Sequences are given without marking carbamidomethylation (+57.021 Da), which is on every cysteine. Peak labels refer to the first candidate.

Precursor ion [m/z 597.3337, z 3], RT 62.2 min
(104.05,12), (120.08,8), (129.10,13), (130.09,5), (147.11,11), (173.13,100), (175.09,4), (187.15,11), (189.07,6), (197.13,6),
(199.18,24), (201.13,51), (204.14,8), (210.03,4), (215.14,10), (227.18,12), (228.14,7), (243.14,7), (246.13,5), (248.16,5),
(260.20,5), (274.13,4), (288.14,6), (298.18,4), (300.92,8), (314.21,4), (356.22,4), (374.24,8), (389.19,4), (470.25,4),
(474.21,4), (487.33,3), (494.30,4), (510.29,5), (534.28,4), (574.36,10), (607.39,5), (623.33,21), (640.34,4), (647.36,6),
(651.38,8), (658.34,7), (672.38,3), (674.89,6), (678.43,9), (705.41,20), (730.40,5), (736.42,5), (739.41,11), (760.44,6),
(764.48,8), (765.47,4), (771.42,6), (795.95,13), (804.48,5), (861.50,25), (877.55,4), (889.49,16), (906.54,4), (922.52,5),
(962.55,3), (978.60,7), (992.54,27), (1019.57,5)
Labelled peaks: 147.11 y_1, 248.16 y_2, 623.33 y_5, 736.42 y_6, 922.52 y_8, 1019.57 y_9, 510.29 y_9^2, 227.18 b_2, 771.42 b_7, 129.10 y_1-H2O, 130.09 y_1-NH3, 199.18 a_2, 104.05 imm. M, 120.08 imm. F
Proposed sequence: IICIEAAPSVLPMFTK
Confidence in the match: probable
Other possibilities: none close
Chemical formula: C82H136N18O22S2 | Theoretical neutral mass: 1788.9518 Da | Precursor mass error: +15.3 ppm | Share of listed intensity explained: 21% | Bonds covered: 7 of 15 | Neutral mass: 1788.979 Da | Residues the ladder does not order: C3-A7, S9-V10, P12-F14
Further peaks fit a co-eluting peptide: SIMGVMSLGIGK, 2+, precursor 596.83. Ions: 201.13 b_2, 204.14 y_2, 374.24 y_4, 389.19 b_4, 487.33 y_5, 574.36 y_6, 705.41 y_7, 804.48 y_8, 861.50 y_9, 992.54 y_10

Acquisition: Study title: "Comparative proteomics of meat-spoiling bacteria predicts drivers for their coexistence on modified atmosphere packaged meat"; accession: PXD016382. Sample details: material: bacterial cells; medium: meat simulation medium; time: exponential growth phase. Digestion of the proteins employed trypsin. Setup: Q Exactive HF-X, HCD.